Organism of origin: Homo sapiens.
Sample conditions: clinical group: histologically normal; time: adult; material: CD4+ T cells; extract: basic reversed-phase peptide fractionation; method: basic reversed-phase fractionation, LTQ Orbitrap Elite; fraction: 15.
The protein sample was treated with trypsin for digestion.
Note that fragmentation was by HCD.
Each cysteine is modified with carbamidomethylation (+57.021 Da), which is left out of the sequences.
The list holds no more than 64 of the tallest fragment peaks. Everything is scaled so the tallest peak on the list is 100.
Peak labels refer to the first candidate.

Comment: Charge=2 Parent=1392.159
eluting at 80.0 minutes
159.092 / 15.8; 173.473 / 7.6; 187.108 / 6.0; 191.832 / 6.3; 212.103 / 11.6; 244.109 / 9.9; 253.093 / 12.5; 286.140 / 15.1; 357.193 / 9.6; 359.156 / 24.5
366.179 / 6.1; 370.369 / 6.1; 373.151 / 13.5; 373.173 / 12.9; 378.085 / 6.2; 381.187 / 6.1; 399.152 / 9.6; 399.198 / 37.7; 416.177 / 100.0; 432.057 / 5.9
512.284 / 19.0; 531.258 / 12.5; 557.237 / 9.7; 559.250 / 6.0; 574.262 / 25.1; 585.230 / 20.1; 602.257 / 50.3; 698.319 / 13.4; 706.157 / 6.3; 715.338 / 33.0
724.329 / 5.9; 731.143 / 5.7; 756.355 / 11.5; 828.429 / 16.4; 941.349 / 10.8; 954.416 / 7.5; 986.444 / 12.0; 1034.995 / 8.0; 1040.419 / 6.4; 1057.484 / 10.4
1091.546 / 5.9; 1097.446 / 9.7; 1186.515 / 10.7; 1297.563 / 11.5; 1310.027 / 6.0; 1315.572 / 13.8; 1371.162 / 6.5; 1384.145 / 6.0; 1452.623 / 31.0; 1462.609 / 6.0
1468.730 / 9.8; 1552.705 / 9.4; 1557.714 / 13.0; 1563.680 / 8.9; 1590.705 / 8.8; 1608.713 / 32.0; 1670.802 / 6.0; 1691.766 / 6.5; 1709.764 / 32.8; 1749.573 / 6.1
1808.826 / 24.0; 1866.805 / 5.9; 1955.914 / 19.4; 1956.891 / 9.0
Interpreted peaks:
* 399.198 = y3
* 512.284 = y4
* 756.355 = y6
* 986.444 = y8
* 1057.484 = y9
* 1186.515 = y10
* 1315.572 = y11
* 1452.623 = y12
* 1608.713 = y14
* 1709.764 = y15
* 1808.826 = y16
* 1955.914 = y17
* 1034.995 = y18++
* 1091.546 = y19++
* 359.156 = b3
* 416.177 = b4
* 602.257 = b5
* 715.338 = b6
* 828.429 = b7
* 381.187 = y3-H2O
* 1297.563 = y11-H2O
* 1590.705 = y14-H2O
* 1691.766 = y15-H2O
* 212.103 = b2-H2O
* 574.262 = a5
* 244.109 = int(GW)
* 253.093 = int(HD)
* 286.140 = int(VEG)
* 357.193 = int(GWI)
* 366.179 = int(VHE)
* 373.151 = int(EGW)
* 159.092 = immonium W
Peptide matches:
1) (+43.01)-SVEGWILFVTGVHEEATEEDIHDK (confidence 0.99)
PTMs: carbamylation on the N-terminus
Formula: C123H183N31O43
Calculated monoisotopic mass: 2782.3086 Da
Bonds covered: 16 of 23
Organism: Homo sapiens